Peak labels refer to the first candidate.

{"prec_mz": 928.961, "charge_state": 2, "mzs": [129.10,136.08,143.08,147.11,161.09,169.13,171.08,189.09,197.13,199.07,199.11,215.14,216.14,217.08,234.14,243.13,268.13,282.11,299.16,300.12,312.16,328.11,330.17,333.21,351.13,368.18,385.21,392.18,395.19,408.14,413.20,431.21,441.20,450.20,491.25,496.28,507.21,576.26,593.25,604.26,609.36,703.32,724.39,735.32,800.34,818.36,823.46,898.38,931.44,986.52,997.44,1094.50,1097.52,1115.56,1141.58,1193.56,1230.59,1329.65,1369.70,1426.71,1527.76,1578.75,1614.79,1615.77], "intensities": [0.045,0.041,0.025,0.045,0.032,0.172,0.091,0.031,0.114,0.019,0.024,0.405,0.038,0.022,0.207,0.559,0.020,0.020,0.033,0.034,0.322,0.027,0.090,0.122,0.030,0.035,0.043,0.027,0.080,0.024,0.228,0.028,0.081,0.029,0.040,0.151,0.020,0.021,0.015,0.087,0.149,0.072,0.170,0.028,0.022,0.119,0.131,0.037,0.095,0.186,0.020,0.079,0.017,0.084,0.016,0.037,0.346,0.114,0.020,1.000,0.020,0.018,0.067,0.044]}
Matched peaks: y12 at 1426.71; b2 at 243.13; a2 at 215.14; y10 at 1230.59; b3-18 at 312.16; b4-18 at 413.20; y2 at 234.14; y8 at 986.52; internal PV-28 at 169.13; y6 at 724.39; y4 at 496.28; y5 at 609.36; y7 at 823.46; y3 at 333.21; y11 at 1329.65; internal PV at 197.13; internal ST-18 at 171.08; b3 at 330.17; internal PVDEY at 604.26; y9 at 1115.56; internal PVDE at 441.20; y14 at 1614.79; y1-18 at 129.10; y1 at 147.11; internal STPV at 385.21; immonium Y at 136.08; internal YVDL at 491.25; y2-18 at 216.14; internal ST-28 at 161.09; internal ST at 189.09; b4 at 431.21; internal EYV at 392.18; internal TP at 199.11; internal DEY at 408.14; internal ES at 217.08; y13 at 1527.76; internal VDEY at 507.21; internal ES-18 at 199.07
Rank 1: LESTPVDEYVDLYVSK
Posterior probability: 99%
Modifications: none
Chemical formula: C84H129N17O30
Monoisotopic mass: 1855.9091 Da
Intensity explained: 84%
Bond coverage: 14 of 15
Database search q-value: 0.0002

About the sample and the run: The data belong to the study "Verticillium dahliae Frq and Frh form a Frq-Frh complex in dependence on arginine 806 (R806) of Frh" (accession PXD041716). Species: Verticillium dahliae JR2. Sample conditions: strain: JR2; material: mycelium; medium: simulated xylem medium; time: 2 days; extract: GFP pull-down eluate. The proteins were cleaved with trypsin. Data were collected on Q Exactive HF. Peaks come from MaxQuant's processed lists, in which most multiply charged fragments are given as 1+.